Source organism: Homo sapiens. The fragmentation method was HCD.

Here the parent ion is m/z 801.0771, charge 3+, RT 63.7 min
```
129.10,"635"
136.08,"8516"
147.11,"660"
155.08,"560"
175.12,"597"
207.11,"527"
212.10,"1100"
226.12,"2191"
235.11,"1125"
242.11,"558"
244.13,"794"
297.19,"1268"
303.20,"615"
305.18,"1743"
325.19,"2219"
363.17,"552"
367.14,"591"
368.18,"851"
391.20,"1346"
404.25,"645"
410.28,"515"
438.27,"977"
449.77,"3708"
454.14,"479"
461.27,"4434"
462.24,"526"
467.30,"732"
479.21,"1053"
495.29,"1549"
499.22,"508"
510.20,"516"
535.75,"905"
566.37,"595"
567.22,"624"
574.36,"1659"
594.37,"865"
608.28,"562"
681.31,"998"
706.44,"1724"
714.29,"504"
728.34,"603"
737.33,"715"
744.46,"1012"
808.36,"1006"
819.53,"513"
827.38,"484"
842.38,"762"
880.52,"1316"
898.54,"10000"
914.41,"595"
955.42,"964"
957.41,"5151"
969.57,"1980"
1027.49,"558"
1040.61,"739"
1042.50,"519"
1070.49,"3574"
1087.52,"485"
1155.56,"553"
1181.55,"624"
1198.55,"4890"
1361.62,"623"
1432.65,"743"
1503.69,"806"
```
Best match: (carb)-SLFAEHNDLQYAAPGGLIGVGTK
Chance of being right: 0.99
Error: +0.9 ppm
Matched intensity: 80%
Measured neutral mass: 2400.209 Da
What each peak is: y1-H2O = 129.10; Y immonium = 136.08; y1 = 147.11; internal-PG = 155.08; internal-YA-CO = 207.11; internal-PGG = 212.10; b2-H2O = 226.12; internal-YA = 235.11; b2 = 244.13; y3 = 305.18; internal-PGGL = 325.19; internal-QYA = 363.17; internal-HND = 367.14; b3 = 391.20; y4 = 404.25; internal-PGGLI = 438.27; y10 2+ = 449.77; y5 = 461.27; b4 = 462.24; b8 2+ = 479.21; internal-PGGLIG = 495.29; b9 2+ = 535.75; y6 = 574.36; b11 2+ = 681.31; b6 = 728.34; y8 = 744.46; b7 = 842.38; y10-H2O = 880.52; y10 = 898.54; b8 = 957.41; y11 = 969.57; y12 = 1040.61; a9 = 1042.50; b9 = 1070.49; b10 = 1198.55; b11 = 1361.62; b12 = 1432.65; b13 = 1503.69